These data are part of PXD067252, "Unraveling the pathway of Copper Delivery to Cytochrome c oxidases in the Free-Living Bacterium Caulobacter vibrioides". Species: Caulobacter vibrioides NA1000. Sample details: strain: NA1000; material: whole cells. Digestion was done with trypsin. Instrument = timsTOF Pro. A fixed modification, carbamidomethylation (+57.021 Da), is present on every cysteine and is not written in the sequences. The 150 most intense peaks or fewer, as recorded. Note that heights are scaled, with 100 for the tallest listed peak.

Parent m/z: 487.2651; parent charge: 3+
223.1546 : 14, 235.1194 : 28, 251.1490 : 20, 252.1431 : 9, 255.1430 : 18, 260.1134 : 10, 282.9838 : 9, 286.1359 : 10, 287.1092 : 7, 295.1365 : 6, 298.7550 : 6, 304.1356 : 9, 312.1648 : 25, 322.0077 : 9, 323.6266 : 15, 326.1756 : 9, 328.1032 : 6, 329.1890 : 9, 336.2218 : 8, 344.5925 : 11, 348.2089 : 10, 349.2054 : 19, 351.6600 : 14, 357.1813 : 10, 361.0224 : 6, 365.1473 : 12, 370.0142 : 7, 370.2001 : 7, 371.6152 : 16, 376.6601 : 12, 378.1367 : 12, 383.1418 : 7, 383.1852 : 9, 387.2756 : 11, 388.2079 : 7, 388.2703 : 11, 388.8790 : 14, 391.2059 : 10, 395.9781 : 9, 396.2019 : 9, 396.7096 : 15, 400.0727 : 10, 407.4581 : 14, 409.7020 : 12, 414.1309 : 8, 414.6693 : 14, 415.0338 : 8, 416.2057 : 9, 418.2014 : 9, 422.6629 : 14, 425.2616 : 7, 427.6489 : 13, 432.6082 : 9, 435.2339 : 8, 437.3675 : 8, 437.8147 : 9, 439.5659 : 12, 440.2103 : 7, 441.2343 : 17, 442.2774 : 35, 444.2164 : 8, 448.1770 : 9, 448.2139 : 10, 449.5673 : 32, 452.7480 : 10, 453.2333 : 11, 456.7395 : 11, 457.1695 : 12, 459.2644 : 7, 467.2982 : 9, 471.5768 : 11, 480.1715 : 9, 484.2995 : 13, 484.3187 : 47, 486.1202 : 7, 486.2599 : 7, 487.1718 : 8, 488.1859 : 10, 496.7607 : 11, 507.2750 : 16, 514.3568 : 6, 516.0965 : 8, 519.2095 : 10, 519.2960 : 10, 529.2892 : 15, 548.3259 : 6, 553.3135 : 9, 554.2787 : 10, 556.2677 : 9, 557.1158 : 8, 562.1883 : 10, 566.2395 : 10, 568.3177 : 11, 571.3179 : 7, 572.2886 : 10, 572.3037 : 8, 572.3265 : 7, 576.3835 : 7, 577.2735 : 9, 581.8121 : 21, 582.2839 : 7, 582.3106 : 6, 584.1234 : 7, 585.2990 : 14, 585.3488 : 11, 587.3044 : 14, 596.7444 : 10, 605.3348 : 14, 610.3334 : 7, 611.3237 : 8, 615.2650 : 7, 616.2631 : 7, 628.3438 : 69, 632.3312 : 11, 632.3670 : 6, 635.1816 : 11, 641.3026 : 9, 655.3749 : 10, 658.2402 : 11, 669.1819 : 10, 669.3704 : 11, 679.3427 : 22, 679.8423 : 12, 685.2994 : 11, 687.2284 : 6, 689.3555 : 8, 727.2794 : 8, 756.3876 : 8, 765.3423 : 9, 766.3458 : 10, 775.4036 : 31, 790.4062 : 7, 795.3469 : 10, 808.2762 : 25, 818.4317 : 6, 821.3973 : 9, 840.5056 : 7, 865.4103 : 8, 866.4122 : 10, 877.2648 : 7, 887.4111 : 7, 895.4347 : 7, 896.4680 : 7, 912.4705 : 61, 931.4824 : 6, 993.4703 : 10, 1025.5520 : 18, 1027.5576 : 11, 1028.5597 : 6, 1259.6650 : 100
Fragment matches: 329.1890: y3 +GPR, 442.2774: y4 +I, 571.3179: y5 +E, 628.3438: y6 +G, 775.4036: y7 +F, 388.2079: y7++, 912.4705: y8 +H, 456.7395: y8++, 1025.5520: y9 +L, 581.8121: y10++ +H, 1259.6650: y11 +P, 449.5673: y12+++ +S, 435.2339: b4, 548.3259: b5 +L, 255.1430: y2-NH3, 312.1648: y3-NH3, 553.3135: y5-H2O, 610.3334: y6-H2O, 611.3237: y6-NH3, 895.4347: y8-NH3, 632.3312: internal-PHLHF, 689.3555: internal-PHLHFG, 582.3106: y10++ isotope
What it could be: {"LSPHLHFGEIGPR": "99%"}
Molecular formula: C67H102N20O17 | Precursor error: +0.2 ppm | Matched intensity: 28% | Bond coverage: 10 of 12 | Organism: Caulobacter vibrioides | Observed mass: 1458.773 Da